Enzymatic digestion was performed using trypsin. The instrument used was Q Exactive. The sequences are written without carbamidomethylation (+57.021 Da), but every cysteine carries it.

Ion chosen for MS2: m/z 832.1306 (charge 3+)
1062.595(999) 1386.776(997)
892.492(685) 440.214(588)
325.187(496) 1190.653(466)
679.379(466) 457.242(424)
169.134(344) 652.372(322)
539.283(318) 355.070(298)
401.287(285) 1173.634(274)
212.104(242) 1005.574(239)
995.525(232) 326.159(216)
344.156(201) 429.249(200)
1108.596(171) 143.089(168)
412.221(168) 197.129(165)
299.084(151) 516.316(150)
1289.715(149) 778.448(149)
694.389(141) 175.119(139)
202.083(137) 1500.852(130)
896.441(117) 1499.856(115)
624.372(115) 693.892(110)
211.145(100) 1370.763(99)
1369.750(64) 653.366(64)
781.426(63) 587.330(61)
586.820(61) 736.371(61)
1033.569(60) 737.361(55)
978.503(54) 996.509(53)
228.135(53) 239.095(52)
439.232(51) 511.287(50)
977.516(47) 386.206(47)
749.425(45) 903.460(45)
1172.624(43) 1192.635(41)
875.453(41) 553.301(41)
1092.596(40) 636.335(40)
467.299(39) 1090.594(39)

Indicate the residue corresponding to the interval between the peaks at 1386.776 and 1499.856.
A residue mass of 113.084, that of leucine or isoleucine (L/I), matches the observed gap of 113.080.

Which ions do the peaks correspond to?
y1+ = 175.119, y3+ = 401.287, y4+ = 516.316, y5+ = 679.379, y6+ = 778.448, y7+ = 892.492, y8+ = 1005.574, y9+ = 1062.595, y10+ = 1190.653, y11+ = 1289.715, y12+ = 1386.776, y12++ = 693.892, y13+ = 1499.856, b4+ = 344.156, b5+ = 457.242, b8+ = 781.426, b9+ = 896.441, b10+ = 995.525, b11+ = 1108.596, y7-NH3+ = 875.453, y10-NH3+ = 1173.634, y10-H2O++ = 586.820, y12-NH3+ = 1369.750, b3-H2O+ = 212.104, b5-H2O+ = 439.232, b5-NH3+ = 440.214, b10-H2O+ = 977.516, b10-NH3+ = 978.503, b11-H2O+ = 1090.594, a5+ = 429.249, internal-PV-CO = 169.134, internal-PV = 197.129, internal-SN = 202.083, internal-IP = 211.145, internal-NI = 228.135, internal-NIP = 325.187, internal-ASNI = 386.206, internal-SNIP = 412.221, internal-PNIDV = 539.283, internal-PNIDVL = 652.372, y12++ isotope = 694.389, y12-NH3+ isotope = 1370.763, y13+ isotope = 1500.852

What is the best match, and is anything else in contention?
  AASNIPNIDVLPVQGINVYDILR | 99%

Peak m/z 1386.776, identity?
At m/z 1386.776 the ion is y12+, which denotes the last 12 residues (PVQGINVYDILR), charge 1+.

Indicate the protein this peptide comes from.
Large ribosomal subunit protein uL4 (rplD, Q57CQ9), residues 165 to 187.

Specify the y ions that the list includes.
y1, y3, y4, y5, y6, y7, y8, y9, y10, y11, y12 and y13.